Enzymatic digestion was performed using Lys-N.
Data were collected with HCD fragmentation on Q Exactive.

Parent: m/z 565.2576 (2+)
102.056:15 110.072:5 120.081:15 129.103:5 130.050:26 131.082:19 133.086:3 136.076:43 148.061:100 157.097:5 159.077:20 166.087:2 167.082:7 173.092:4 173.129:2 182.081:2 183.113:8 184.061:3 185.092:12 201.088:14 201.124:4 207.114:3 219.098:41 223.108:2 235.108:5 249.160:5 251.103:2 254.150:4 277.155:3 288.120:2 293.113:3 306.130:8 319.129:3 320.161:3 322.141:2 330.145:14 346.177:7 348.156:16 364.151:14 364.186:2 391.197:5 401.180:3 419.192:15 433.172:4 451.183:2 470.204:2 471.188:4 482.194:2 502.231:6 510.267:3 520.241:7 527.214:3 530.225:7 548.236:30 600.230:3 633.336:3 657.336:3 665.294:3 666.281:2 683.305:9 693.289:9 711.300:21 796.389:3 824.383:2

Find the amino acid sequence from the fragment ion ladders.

Precursor m/z 565.2576, charge 2+, neutral mass 1128.501 Da.

The y ions, taken from the C-terminus, build up from water plus a proton (19.018):
y1 148.061: +129.043 = E
y2 219.098: +71.037 = A
y3 306.130: +87.032 = S
End of the y ladder to MH+: 823.38 = a stretch that the mass alone does not identify

b series (read from the N-terminus; start 1.007, a proton):
b2 185.092: +184.085 = a gap consistent with P + S
b3 348.156: +163.064 = Y
b4 419.192: +71.036 = A
b5 548.236: +129.044 = E
b6 711.300: +163.064 = Y
b7 824.383: +113.083 = L/I
From the final b ion to the full peptide (MH+, water subtracted): 287.11 = a gap consistent with T + W

The steps fix {184.085}YAEYLSAE, where a mass stands for residues that they leave open. I and L are not distinguished.

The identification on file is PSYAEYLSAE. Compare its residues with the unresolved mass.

PS weighs 184.085, for the gap of 184.085.
Its calculated mass is 1128.498 Da, and the precursor gives 1128.501.

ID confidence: 99%
Marked peaks: 102.06 immonium E | 130.05 y1-H2O | 131.08 int. SA-CO | 136.08 immonium Y | 148.06 y1 | 157.10 a2 | 159.08 int. SA | 167.08 b2-H2O | 173.13 int. LS-CO | 183.11 int. LS-H2O | 185.09 b2 | 201.09 y2-H2O | 201.12 int. LS | 207.11 int. YA-CO | 219.10 y2 | 223.11 int. SY-CO | 235.11 int. YA | 249.16 int. YL-CO | 251.10 int. SY | 277.16 int. YL | 288.12 y3-H2O | 293.11 int. EY | 306.13 y3 | 320.16 a3 | 322.14 int. SYA | 330.15 b3-H2O | 346.18 int. YLS-H2O | 348.16 b3 | 364.15 int. YAE | 364.19 int. YLS | 391.20 a4 | 401.18 b4-H2O | 419.19 b4 | 451.18 int. SYAE | 520.24 a5 | 527.21 int. YAEY | 530.23 b5-H2O | 548.24 b5 | 683.31 a6 | 693.29 b6-H2O | 711.30 b6 | 796.39 a7 | 824.38 b7